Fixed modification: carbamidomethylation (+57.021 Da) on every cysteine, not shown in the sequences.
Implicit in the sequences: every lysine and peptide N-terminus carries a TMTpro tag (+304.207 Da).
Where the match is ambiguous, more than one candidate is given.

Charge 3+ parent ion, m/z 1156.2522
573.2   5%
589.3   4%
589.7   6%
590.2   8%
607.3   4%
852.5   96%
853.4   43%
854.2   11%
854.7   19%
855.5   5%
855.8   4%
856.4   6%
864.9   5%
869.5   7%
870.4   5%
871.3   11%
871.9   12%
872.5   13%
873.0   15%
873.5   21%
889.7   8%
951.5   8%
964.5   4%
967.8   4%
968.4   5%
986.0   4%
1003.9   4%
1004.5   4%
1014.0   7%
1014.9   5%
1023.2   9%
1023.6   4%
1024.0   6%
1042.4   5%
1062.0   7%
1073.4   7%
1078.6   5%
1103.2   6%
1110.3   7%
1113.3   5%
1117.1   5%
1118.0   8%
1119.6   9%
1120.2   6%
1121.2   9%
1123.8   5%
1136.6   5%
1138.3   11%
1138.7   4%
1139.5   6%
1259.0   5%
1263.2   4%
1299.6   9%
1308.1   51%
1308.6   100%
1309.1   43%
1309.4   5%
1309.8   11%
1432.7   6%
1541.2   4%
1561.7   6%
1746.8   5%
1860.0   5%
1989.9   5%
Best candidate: LQEQEEEELQSVLEGVADGQVPPSAIDPR
Estimated probability: 90%
Chemical formula: C142[13C]7H241N37[15N]2O55 | Calculated monoisotopic mass: 3465.7436 Da | Mass error: -2.5 ppm | Matched intensity: 39% | Species: Homo sapiens | Measured neutral mass: 3465.735 Da
Peak assignments: {"1308.6": "b21(2+)", "852.5": "y8", "853.4": "y8 13C", "1299.6": "b21-H2O(2+) or b21-NH3(2+)", "1119.6": "y11-NH3", "951.5": "y9", "1432.7": "b9", "1860.0": "b13", "1746.8": "b12", "1136.6": "y11", "1023.6": "b15(2+)"}

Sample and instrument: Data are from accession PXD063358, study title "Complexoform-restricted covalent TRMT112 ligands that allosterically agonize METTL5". The origin of the sample is Homo sapiens. Chemical proteomic (activity-based protein profiling) study of bicyclopyrrolidine acrylamide stereoprobes to find proteins they engage stereoselectively in human cancer cells, leading to a TRMT112 ligand that acts only in the METTL5 complex. These runs are fractions of one TMT multiplex from protein-directed ABPP in Ramos cells pretreated with non-alkyne competitors or DMSO and then with stereomatched alkyne probes. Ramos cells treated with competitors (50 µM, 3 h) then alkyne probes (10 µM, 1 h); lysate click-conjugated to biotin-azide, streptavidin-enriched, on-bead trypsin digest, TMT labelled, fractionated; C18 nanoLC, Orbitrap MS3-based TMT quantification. Sample details: strain: Ramos; material: cells; extract: streptavidin enrichment of probe-labelled proteins (protein-directed ABPP); method: TMT multiplex, MS3, Orbitrap; multiplexed conditions: DMSO or competitors FWG-1A, FWG-1B, FWG-2A, FWG-2B (50 µM, 3 h) followed by alkyne probes FWG-3A, FWG-3B, FWG-4A, FWG-4B (10 µM, 1 h); fraction: 04. Proteins were proteolysed with trypsin. Precursor fragmentation: CID. Low-resolution MS/MS; allow 0.5 m/z on fragment masses.